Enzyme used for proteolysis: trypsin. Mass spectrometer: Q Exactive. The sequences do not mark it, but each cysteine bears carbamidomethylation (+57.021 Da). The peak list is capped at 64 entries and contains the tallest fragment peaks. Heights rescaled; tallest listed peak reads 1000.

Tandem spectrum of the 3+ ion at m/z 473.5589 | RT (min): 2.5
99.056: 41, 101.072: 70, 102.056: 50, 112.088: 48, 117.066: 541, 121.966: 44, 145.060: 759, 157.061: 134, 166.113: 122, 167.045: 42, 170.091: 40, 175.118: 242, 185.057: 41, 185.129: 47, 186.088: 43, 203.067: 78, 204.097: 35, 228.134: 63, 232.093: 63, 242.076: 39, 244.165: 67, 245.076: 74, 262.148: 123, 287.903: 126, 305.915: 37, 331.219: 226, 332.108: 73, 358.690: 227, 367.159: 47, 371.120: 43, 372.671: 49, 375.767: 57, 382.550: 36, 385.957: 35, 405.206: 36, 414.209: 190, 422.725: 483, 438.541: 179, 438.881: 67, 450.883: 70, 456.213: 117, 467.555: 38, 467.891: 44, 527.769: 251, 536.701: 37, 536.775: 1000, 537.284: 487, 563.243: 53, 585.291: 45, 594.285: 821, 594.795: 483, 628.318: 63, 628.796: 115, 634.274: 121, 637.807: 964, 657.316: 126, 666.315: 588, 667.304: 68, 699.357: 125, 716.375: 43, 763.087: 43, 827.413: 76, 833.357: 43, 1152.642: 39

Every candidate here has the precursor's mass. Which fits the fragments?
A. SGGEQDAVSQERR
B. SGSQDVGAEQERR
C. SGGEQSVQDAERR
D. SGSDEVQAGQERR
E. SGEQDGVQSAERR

(D)
b and y ions that find a matching peak: 6 for A, 8 for B, 6 for C, 12 for D and 6 for E.

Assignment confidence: 0.99
Peak identities: 536.775 -> y9++, 637.807 -> y11++, 594.285 -> y10++, 145.060 -> b2+, 666.315 -> y12++, 117.066 -> a2+, 422.725 -> y7++, 527.769 -> y9-H2O++, 175.118 -> y1+, 358.690 -> y6++, 331.219 -> y2+, 414.209 -> y7-NH3++, 657.316 -> y12-H2O++, 699.357 -> y6-NH3+, 166.113 -> y2++, 628.796 -> y11-H2O++, 203.067 -> internal SD, 827.413 -> y7-NH3+, 245.076 -> internal DE, 332.108 -> internal SDE, 101.072 -> Q immonium, 228.134 -> internal VQ, 232.093 -> b3+, 628.318 -> y5-NH3+, 102.056 -> E immonium, 112.088 -> R-NH3 immonium, 585.291 -> y10-H2O++, 467.891 -> precursor-NH3+++, 186.088 -> internal GQ, 716.375 -> y6+, 185.057 -> internal SD-H2O, 467.555 -> precursor-H2O+++, 204.097 -> a3+